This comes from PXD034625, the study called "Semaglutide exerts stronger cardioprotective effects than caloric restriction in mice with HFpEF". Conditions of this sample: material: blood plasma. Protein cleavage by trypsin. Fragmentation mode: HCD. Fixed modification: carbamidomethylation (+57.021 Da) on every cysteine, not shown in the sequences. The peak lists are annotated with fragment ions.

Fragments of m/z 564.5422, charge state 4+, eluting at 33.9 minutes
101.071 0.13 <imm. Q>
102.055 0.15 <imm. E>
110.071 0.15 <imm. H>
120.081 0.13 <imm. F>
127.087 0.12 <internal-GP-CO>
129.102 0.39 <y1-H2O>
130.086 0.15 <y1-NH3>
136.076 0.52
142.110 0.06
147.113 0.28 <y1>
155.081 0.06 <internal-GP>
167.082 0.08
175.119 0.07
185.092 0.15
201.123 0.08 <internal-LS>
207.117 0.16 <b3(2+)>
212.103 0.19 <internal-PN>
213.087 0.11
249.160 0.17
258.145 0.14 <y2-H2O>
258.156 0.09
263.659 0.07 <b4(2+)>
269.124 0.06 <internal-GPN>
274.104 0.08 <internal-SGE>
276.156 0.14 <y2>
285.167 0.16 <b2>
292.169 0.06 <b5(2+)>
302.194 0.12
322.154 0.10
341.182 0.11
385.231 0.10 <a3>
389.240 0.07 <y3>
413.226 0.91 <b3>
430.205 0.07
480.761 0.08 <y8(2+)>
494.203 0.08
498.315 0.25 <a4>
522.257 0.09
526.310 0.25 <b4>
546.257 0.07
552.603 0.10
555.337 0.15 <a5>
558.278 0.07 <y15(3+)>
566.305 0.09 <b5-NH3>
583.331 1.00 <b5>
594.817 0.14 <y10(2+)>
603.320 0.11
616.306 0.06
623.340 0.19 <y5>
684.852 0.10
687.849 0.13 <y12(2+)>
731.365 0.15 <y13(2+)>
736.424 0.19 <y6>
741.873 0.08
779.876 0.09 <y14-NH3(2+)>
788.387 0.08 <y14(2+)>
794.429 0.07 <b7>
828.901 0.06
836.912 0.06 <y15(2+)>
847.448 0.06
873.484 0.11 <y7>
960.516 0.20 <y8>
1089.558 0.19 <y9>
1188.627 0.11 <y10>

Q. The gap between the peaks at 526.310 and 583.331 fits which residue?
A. It works out to 57.021, which fits glycine (G) (residue mass 57.021).

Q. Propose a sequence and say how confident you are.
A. RQQLGPNSGEVESHLSFLEK (99%)

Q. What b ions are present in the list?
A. b2, b3, b4, b5 and b7.